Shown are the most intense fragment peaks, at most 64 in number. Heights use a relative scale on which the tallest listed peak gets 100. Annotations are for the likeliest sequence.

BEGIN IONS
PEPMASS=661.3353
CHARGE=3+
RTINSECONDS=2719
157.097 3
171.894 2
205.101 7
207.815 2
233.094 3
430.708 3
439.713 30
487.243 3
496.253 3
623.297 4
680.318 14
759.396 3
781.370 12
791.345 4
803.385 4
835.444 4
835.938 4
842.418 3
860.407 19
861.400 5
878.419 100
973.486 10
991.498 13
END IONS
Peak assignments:
623.297	y5
680.318	y6
781.370	y7
439.713	y8++
496.253	y9++
233.094	b2
878.419	b9
991.498	b10
861.400	y8-NH3
430.708	y8-H2O++
487.243	y9-H2O++
803.385	b8-H2O
860.407	b9-H2O
973.486	b10-H2O
205.101	a2
Suggested sequence: TMTGMSVLGLLPTGGYMPR
Conf.: 90%
Alternatives: none found
Modifications: none
Share of listed intensity explained: 91%
Protein's organism: Ferrimicrobium acidiphilum
Neutral mass: 1980.984 Da
Residues the ladder does not order: T1-M2, T3-G9, G15-R19

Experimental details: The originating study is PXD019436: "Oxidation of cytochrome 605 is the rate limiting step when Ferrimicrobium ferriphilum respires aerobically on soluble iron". Origin (species): Ferrimicrobium acidiphilum DSM 19497. Experimental condition: strain: DSM 19497; material: cells. The enzyme used for digestion was trypsin. Mass spectrometer Orbitrap Fusion, fragmentation HCD.